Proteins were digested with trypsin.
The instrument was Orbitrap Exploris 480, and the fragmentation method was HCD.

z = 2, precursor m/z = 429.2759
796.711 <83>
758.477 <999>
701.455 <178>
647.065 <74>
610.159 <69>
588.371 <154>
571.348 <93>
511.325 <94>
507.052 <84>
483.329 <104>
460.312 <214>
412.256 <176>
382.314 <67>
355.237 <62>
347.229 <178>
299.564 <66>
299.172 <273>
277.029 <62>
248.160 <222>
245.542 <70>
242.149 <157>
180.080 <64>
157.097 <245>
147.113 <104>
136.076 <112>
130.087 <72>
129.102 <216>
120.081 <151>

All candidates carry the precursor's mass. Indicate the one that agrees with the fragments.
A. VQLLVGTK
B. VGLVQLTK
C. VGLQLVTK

Choice C (VGLQLVTK).

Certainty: 99%
Fragment annotation: a2 = 129.102 | y1-NH3 = 130.087 | y1 = 147.113 | b2 = 157.097 | internal-LQ = 242.149 | y2 = 248.160 | internal-GLQ = 299.172 | y3 = 347.229 | internal-LQL = 355.237 | internal-GLQL = 412.256 | y4 = 460.312 | a5 = 483.329 | b5 = 511.325 | y5-NH3 = 571.348 | y5 = 588.371 | y6 = 701.455 | y7 = 758.477